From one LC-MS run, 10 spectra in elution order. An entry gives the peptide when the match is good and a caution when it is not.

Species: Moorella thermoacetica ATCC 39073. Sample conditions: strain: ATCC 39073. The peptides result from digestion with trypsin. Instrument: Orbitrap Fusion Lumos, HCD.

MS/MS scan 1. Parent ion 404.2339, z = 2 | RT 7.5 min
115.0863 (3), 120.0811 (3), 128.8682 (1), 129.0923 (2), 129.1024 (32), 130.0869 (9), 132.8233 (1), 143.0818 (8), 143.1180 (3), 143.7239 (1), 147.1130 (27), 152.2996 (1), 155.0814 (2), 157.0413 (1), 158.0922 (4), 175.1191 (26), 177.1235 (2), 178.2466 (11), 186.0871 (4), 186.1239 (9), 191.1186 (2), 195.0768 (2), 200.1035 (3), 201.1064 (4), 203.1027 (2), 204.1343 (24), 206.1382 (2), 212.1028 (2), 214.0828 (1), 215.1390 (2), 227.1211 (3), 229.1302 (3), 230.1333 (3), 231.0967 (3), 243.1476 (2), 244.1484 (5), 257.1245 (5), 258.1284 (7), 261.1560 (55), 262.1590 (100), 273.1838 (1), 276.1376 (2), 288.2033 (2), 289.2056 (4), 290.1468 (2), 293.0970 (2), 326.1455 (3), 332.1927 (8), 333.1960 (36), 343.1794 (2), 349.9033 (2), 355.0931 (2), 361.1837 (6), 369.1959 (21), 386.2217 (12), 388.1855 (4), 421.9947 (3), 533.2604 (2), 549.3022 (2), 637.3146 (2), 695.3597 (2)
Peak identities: nothing assigned
Putative peptide: no confident match

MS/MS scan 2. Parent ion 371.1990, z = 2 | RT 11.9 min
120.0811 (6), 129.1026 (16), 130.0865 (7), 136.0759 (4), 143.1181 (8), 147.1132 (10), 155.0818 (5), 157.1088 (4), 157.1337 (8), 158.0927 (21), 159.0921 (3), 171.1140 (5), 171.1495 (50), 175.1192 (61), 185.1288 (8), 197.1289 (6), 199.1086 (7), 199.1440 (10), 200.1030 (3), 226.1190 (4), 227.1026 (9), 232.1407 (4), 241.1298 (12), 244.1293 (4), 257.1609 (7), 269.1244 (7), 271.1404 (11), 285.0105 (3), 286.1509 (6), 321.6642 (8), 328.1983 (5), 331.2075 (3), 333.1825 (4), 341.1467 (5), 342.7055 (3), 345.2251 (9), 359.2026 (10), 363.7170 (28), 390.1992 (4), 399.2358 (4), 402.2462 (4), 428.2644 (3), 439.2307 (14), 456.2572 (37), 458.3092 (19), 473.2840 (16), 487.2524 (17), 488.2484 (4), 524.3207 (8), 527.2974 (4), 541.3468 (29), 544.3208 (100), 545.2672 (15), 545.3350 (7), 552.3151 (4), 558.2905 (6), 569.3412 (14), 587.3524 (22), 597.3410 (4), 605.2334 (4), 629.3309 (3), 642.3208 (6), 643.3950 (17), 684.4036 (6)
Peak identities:
y1 +R	175.1192
y3 +PS	359.2026
y4 +E	488.2484
y5 +G	545.2672
y6 +P	642.3208
y6^2+	321.6642
b2 +VP	197.1289
y1-18	157.1088
y1-17	158.0927
Putative peptide: VPGEPSR
Assignment confidence: 0.75
Next best: something else 0.25

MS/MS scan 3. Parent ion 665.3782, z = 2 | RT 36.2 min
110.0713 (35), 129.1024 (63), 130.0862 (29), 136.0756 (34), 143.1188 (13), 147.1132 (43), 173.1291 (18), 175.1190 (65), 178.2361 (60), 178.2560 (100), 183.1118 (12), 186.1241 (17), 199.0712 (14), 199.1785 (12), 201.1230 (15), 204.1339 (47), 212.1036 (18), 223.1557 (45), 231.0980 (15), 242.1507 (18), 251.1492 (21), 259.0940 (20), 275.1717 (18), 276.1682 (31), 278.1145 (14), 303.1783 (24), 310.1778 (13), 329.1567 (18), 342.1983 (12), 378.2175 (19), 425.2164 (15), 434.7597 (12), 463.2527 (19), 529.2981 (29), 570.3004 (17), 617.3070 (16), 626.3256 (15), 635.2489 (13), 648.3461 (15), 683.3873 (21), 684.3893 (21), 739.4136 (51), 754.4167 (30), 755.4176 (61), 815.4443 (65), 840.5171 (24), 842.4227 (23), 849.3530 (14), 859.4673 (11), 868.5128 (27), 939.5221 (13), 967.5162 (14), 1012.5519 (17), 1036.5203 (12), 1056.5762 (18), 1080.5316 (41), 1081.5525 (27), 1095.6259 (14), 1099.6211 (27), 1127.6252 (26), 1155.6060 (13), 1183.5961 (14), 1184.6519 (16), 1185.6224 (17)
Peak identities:
y1 +K	147.1132
y2 +G	204.1339
y3 +A	275.1717
y5 +ST	463.2527
b3 +RGD	329.1567
b5 +LQ	570.3004
b6 +I	683.3873
b6^2+	342.1983
b7 +A	754.4167
y1-18	129.1024
y1-17	130.0862
y2-18	186.1241
b4-17	425.2164
Putative peptide: RGDLQIAISTAGK
Assignment confidence: 0.95
Molecular formula: C56H100N18O19 | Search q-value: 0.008 | Order taken from the database: R1-D3, L4-Q5, S9-T10

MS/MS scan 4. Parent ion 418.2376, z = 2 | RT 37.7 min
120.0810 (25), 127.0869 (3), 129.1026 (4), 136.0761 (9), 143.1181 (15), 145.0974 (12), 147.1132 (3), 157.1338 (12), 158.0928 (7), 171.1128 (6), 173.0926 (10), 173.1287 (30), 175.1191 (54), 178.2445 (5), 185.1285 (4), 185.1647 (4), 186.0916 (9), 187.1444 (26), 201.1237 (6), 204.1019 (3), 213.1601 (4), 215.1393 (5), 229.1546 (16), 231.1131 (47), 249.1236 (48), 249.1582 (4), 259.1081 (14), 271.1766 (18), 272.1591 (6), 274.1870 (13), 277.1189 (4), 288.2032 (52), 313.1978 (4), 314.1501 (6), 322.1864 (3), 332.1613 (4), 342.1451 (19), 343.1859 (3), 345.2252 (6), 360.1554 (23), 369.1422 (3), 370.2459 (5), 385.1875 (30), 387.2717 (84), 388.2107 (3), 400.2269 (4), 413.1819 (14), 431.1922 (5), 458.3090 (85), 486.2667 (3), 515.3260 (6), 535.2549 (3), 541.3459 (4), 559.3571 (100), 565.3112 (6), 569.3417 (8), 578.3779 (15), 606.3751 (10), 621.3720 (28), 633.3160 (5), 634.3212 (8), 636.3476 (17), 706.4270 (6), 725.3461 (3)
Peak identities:
y1 +R	175.1191
y2 +I	288.2032
y3 +V	387.2717
y4 +A	458.3090
y5 +T	559.3571
y6 +F	706.4270
b2 +EF	277.1189
y1-17	158.0928
y2-17	271.1766
y3-17	370.2459
y5-18	541.3459
b2-18	259.1081
b3-18	360.1554
b4-18	431.1922
a2	249.1236
internal AV-28	143.1181
internal TA-28	145.0974
internal AV	171.1128
internal TA	173.0926
internal VI-28	185.1647
internal VI	213.1601
internal TAV	272.1591
immonium F	120.0810
Putative peptide: EFTAVIR
Assignment confidence: 0.98
Molecular formula: C38H62N10O11 | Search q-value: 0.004 | Order taken from the database: none

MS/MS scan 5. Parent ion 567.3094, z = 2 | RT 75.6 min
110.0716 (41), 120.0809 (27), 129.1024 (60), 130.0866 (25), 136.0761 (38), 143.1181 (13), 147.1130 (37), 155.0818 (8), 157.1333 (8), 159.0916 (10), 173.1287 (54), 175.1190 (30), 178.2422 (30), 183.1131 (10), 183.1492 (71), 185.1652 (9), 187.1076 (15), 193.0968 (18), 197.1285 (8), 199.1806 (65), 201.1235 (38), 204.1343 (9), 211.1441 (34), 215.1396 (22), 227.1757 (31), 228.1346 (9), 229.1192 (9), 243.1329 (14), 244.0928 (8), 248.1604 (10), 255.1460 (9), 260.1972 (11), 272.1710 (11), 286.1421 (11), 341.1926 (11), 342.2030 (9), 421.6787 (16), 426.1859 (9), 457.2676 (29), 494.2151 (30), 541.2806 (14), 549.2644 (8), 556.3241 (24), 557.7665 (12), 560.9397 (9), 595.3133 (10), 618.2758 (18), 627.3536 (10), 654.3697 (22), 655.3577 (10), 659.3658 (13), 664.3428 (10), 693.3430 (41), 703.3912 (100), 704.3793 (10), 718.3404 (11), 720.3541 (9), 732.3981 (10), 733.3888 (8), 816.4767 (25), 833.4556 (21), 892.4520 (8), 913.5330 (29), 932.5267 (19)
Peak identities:
y1 +R	175.1190
y2 +P	272.1710
y5 +GNI	556.3241
y6 +F	703.3912
y7 +I	816.4767
y8 +P	913.5330
y8^2+	457.2676
y2-17	255.1460
a2	193.0968
immonium F	120.0809
immonium Y	136.0761
Putative peptide: GYPIFGNIPR
Assignment confidence: 0.95
Molecular formula: C54H80N14O13 | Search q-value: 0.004 | Order taken from the database: G1-Y2, G6-I8

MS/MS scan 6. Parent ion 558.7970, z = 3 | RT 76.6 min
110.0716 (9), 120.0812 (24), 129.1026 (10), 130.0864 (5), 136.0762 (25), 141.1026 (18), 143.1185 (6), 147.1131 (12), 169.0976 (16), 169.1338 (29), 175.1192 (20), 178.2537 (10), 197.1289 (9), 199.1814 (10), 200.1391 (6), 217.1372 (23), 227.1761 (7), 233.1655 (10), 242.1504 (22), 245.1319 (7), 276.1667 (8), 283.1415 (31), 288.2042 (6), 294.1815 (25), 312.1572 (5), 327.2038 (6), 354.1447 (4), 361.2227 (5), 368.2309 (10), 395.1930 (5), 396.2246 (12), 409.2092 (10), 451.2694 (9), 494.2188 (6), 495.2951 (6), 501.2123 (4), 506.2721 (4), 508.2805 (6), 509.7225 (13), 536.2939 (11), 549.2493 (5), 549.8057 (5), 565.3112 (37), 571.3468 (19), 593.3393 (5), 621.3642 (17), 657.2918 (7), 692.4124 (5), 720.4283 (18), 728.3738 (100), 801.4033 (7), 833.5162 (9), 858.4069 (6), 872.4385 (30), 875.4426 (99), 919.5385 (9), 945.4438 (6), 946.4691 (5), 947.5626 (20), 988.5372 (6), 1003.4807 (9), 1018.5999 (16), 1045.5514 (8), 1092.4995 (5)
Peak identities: nothing assigned
Putative peptide: unassigned
Several fragments fit a peptide of similar m/z: AGLFYNYIR, 2+, precursor 558.80. Ions: y1 175.1192, b3 242.1504, y2 288.2042, y3 451.2694, y4 565.3112, y5 728.3738, y6 875.4426, y8 1045.5514

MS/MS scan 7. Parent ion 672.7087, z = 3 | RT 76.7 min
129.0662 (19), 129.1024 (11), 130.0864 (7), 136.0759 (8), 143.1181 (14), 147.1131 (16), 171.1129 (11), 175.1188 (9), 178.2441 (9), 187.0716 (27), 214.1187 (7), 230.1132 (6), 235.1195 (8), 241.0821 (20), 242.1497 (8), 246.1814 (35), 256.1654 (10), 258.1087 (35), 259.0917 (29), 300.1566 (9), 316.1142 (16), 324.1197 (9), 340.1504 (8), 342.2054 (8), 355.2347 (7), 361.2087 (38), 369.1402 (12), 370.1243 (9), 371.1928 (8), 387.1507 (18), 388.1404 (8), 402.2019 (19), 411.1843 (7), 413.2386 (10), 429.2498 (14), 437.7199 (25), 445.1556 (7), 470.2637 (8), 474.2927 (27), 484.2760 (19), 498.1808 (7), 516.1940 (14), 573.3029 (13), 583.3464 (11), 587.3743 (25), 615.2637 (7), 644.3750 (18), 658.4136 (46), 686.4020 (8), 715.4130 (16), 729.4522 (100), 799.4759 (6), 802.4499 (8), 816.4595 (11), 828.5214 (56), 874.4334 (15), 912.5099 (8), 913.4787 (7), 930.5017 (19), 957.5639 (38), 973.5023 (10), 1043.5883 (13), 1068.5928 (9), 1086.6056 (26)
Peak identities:
y1 +K	147.1131
y5	429.2498
y7 +GS	573.3029
y9 +LI	799.4759
y18^2+	802.4499
b2 +GL	171.1129
b3 +E	300.1566
b4 +I	413.2386
b5 +A	484.2760
y1-18	129.1024
y1-17	130.0864
b11-18	973.5023
a2	143.1181
Putative peptide: GLEIAAAGGHNILLIGSPGAGK
Assignment confidence: 0.70
Next best: something else 0.30
Likely co-fragmented peptide: AGEEEVAALIDVK, 2+, precursor 672.35. Ions: b2 129.0662, y2 246.1814, b3 258.1087, y3 361.2087, b4 387.1507, y4 474.2927, b5 516.1940, y5 587.3743, b6 615.2637, y6 658.4136, y7 729.4522, y8 828.5214, y9 957.5639, y10 1086.6056

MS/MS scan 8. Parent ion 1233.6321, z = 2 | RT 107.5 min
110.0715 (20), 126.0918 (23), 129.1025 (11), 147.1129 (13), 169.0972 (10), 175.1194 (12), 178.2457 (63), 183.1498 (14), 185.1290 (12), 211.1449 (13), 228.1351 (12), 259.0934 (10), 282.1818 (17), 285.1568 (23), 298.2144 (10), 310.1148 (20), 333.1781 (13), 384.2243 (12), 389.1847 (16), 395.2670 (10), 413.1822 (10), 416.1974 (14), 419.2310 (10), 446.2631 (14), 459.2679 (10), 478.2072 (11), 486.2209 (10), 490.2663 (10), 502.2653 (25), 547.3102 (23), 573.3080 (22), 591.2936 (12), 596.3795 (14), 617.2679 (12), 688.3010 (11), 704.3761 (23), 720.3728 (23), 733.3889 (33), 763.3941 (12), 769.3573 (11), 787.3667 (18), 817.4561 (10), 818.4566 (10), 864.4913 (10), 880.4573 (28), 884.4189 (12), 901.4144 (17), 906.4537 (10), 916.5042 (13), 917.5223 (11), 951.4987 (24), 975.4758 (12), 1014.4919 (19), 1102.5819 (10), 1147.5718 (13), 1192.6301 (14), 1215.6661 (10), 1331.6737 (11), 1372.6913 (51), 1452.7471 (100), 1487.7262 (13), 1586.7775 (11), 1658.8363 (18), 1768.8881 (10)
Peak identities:
y1 +R	175.1194
y4 +NGL	459.2679
b2 +LP	211.1449
b8	951.4987
y15-17^2+	906.4537
a2	183.1498
Putative peptide: LPIWQQQGDWWLVELDNGLR
Assignment confidence: 0.35
Next best: PVGNLGAREYHGHFNQKLWSR 0.15; something else 0.50
Likely co-fragmented peptide: GDHPALLIVDSISGLAAADLPMDAWHIDVVIAGSQK, 3+, precursor 1232.65. Ions: y1 147.1129, b3 310.1148, b5 478.2072, b7 704.3761, b8 817.4561, y9 916.5042

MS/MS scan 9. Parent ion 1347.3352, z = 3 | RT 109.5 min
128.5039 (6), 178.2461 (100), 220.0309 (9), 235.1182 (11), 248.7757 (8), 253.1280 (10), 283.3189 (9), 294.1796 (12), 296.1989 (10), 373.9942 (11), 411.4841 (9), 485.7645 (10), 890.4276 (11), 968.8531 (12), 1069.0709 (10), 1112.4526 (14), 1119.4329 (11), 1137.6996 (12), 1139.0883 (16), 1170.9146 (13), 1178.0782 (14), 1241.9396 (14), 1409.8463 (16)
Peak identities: nothing assigned
Putative peptide: unidentified

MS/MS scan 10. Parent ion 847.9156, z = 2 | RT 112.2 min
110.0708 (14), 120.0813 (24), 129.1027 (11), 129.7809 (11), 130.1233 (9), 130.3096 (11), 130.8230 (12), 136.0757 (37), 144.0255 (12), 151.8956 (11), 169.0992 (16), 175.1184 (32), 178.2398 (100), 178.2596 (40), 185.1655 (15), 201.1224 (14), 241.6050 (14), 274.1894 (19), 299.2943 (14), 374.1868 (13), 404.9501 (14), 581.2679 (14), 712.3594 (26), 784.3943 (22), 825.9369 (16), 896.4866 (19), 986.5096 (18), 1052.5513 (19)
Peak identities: nothing assigned
Putative peptide: no reliable match